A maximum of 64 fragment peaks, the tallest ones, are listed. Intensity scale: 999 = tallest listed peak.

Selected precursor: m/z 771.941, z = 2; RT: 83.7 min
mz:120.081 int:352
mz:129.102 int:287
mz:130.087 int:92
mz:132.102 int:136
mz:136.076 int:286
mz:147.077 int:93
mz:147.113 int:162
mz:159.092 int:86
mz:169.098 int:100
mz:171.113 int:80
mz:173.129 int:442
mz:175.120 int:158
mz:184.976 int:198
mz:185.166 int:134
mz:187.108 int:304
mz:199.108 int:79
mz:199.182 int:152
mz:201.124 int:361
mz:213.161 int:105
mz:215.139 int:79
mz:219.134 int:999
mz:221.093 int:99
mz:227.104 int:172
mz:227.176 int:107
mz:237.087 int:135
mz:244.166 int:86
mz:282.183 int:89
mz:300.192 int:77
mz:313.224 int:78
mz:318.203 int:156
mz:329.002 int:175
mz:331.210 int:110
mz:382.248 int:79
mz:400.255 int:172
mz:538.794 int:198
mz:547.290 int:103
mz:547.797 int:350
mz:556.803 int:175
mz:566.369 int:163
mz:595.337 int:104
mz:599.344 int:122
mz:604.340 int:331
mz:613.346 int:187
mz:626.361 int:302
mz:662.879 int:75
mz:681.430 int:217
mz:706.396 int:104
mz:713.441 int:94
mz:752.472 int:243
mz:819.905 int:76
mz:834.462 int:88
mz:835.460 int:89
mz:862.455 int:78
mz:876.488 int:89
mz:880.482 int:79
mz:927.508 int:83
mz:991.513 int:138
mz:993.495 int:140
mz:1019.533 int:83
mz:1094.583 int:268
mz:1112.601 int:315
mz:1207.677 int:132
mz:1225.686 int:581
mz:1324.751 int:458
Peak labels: 132.10 (y1 +L), 219.13 (y2 +S), 318.20 (y3 +V), 862.46 (y9), 313.22 (b3 +KLA), 400.26 (b4 +S), 681.43 (b7 +PAL), 752.47 (b8 +A), 1112.60 (b12), 556.80 (b12²⁺), 1225.69 (b13 +L), 613.35 (b13²⁺), 1324.75 (b14 +V), 662.88 (b14²⁺), 706.40 (b15²⁺ +S), 201.12 (y2-H2O), 300.19 (y3-H2O), 382.25 (b4-H2O), 1094.58 (b12-H2O), 547.80 (b12-H2O²⁺), 1207.68 (b13-H2O), 604.34 (b13-H2O²⁺), 169.10 (internal PA), 185.17 (internal LV-CO), 187.11 (internal VS), 213.16 (internal LV), 282.18 (internal PAL)
Ranked matches:
  KLASPALAN(deam)GTSLVSL [95%]
Modified residues: deamidation on N9 | Chemical formula: C68H119N17O23 | Theoretical neutral mass: 1541.8665 Da | Explained intensity: 54% | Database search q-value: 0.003 | Measured neutral mass: 1541.867 Da

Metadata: Organisms in this study: Caenorhabditis briggsae and Pristionchus pacificus. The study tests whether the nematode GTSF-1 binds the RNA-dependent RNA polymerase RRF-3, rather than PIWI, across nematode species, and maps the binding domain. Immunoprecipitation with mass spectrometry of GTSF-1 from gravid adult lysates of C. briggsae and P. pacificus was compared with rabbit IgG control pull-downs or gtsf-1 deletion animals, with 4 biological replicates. Sample details: material: whole animals (gravid adults); genotype: wild type; treatment: IgG control (rabbit IgG); time: adult; extract: immunoprecipitation. Proteolysis: trypsin. Recorded with HCD fragmentation (instrument: Q Exactive Plus).